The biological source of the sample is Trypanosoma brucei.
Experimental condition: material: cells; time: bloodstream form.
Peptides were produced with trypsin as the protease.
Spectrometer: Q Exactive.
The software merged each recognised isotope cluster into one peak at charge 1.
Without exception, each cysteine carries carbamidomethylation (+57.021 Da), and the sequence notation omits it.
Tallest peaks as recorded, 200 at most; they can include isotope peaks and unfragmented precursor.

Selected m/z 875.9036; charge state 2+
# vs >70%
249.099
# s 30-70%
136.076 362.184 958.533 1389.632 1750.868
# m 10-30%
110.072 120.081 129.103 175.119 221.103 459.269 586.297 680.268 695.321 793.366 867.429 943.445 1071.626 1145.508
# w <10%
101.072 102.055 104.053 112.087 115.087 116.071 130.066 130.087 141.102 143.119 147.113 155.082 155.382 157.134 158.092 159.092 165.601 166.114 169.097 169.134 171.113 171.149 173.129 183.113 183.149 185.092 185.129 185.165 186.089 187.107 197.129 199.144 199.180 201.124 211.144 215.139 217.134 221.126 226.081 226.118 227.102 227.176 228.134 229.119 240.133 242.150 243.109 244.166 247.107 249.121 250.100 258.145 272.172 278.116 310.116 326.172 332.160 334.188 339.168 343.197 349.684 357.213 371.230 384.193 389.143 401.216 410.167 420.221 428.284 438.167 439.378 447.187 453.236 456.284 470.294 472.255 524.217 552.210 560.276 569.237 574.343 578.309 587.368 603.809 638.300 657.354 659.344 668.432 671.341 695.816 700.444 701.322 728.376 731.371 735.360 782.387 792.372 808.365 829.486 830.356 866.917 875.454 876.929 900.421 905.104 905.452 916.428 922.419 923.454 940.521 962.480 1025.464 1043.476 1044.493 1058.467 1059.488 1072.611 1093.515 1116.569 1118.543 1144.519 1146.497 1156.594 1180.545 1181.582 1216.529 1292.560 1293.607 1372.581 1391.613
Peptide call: [-17.0265]-QHLPFSDLEDNAPER
Estimated confidence: high
Formula: C76H111N21O27
Error: -1.8 ppm
Intensity explained: 40%
Cleavages seen: 12 of 14
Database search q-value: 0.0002
Protein: Nucleoporin (Tb11.02.0270, Q386P3)
Location: 142-156
Precursor neutral mass: 1749.793 Da
Peak identities: 101.07 immonium Q; 102.06 immonium E; 110.07 immonium H; 112.09 immonium R-NH3; 120.08 immonium F; 158.09 y1-NH3; 175.12 y1; 221.10 a2; 249.10 b2; 250.10 b2 M+1; 332.16 internal-PFS; 334.19 a3; 362.18 b3; 384.19 y3-NH3; 401.22 y3; 447.19 internal-PFSD; 472.26 y4; 560.28 internal-PFSDL; 586.30 y5; 695.32 y12++; 695.82 y12++ M+1; 701.32 y6; 808.37 b7; 830.36 y7; 943.45 y8; 1058.47 y9; 1145.51 y10; 1292.56 y11; 1389.63 y12